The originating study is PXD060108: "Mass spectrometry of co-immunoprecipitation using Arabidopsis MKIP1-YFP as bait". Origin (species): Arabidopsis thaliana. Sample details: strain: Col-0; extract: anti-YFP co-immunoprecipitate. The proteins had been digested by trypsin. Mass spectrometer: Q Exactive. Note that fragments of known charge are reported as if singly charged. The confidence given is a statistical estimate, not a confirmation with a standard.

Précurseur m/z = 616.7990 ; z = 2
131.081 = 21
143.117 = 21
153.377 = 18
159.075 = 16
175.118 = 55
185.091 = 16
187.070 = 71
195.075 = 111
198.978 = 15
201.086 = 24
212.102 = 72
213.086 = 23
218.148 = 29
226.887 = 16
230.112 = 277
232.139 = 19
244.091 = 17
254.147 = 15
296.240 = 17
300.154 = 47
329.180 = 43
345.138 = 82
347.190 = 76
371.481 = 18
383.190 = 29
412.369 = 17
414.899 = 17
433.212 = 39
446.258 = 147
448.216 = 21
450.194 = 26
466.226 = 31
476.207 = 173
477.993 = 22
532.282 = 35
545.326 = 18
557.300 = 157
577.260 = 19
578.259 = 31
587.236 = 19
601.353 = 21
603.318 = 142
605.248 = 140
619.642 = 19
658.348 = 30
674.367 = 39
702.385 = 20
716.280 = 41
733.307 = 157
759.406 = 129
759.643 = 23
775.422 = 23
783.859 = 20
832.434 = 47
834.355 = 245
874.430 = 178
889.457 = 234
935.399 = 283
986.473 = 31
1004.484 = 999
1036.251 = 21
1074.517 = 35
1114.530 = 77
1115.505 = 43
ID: ASAEDGVAVNGSR [0.99]
Mass error: +3.4 ppm
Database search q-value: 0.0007
Measured neutral mass: 1231.583 Da
Order not shown by the fragments: A1-S2, N10-S12
Annotated peaks:
131.081,a2
159.075,b2
175.118,y1
212.102,b3-H2O
230.112,b3
433.212,y4
532.282,y5
603.318,y6
702.385,y7
759.406,y8
874.430,y9
1074.517,y11